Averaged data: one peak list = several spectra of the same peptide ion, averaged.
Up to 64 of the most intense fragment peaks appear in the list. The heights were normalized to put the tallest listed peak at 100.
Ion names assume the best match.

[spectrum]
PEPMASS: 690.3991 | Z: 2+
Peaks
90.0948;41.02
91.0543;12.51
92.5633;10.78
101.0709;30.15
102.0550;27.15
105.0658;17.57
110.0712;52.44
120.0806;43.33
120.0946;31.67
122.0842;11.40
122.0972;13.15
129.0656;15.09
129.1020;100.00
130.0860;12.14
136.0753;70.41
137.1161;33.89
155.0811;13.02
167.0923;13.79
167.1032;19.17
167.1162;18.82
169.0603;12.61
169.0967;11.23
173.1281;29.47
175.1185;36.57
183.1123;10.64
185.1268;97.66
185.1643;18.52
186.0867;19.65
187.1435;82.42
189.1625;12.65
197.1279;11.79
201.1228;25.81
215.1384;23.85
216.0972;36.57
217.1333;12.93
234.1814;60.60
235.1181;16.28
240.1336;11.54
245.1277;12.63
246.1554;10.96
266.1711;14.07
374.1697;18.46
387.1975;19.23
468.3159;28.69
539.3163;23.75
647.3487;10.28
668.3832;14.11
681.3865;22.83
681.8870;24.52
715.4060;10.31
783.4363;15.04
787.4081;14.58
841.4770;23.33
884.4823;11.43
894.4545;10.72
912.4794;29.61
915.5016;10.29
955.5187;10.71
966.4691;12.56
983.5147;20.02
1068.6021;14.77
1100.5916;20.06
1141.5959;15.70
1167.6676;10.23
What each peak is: y1 +R(+10) = 185.1268 | y4 +ALV = 468.3159 | y7 +PFE = 841.4770 | y10 +TGT = 1100.5916 | b5 = 539.3163 | b7 +PF = 783.4363 | b8 +E = 912.4794 | b9 +A = 983.5147 | y1-H2O = 167.1162 | a8 = 884.4823 | a9 = 955.5187 | prec-H2O^2 = 681.3865 | prec-NH3^2 = 681.8870 | int PFE = 374.1697 | immonium E = 102.0550 | immonium F = 120.0806
Call: R(+10)ITGTPFEALVR(+10), probability 99%
PTMs: a heavy SILAC label on R1 and a heavy SILAC label on R12
Formula: C49[13C]12H102N10[15N]8O17
Calculated monoisotopic mass: 1378.7836 Da
Bonds covered: 6 of 11
Taxon: Escherichia coli

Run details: Source organism: Escherichia coli. Precursors were fragmented using HCD.